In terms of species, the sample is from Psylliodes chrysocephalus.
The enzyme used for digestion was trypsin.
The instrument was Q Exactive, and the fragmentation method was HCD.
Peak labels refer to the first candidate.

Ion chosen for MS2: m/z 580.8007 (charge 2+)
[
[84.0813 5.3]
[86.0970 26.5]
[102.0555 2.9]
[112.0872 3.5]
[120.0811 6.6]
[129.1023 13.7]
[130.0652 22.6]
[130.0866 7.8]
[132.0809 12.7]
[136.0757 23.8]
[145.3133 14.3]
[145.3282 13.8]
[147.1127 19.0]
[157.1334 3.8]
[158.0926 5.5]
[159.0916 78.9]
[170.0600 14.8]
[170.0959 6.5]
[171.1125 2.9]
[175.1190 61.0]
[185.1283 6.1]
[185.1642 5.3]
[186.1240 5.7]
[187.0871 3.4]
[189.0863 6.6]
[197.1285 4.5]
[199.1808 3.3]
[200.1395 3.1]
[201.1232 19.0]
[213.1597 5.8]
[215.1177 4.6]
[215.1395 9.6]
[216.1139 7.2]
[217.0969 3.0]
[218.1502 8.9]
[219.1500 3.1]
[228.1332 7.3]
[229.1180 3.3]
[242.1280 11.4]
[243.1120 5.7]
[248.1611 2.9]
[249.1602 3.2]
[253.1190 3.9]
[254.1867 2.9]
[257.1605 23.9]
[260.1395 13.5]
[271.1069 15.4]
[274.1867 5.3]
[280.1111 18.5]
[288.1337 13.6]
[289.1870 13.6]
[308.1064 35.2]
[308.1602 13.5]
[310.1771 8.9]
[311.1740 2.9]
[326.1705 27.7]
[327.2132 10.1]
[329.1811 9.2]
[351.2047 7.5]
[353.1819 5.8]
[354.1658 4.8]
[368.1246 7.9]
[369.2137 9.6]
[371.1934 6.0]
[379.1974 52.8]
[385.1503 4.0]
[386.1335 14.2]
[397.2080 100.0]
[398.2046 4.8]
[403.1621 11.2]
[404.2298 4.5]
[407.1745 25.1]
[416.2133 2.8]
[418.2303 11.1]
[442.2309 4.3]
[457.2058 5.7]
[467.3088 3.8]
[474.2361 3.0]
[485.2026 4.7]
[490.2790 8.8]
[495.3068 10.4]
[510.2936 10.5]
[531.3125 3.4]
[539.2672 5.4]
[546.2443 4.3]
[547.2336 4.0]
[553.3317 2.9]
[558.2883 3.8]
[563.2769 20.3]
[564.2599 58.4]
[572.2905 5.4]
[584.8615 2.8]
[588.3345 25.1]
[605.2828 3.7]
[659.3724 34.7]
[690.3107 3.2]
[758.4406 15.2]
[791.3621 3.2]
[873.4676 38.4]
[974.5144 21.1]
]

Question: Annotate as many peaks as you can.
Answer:
147.1127  y1+
218.1502  y2+
289.1870  y3+
418.2303  y4+
531.3125  y5+
588.3345  y6+
659.3724  y7+
758.4406  y8+
873.4676  y9+
974.5144  y10+
288.1337  b2+
403.1621  b3+
129.1023  y1-H2O+
130.0866  y1-NH3+
200.1395  y2-H2O+
201.1232  y2-NH3+
385.1503  b3-H2O+
260.1395  a2+
572.2905  precursor-NH3++
228.1332  internal-VAG
371.1934  internal-AGLE
84.0813  imm(K-NH3)
86.0970  imm(L/I)
102.0555  imm(E)
159.0916  imm(W)

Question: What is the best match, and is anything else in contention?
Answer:
1. WTDVAGLEAAK: 0.99

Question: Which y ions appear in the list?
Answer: y1, y2, y3, y4, y5, y6, y7, y8, y9 and y10.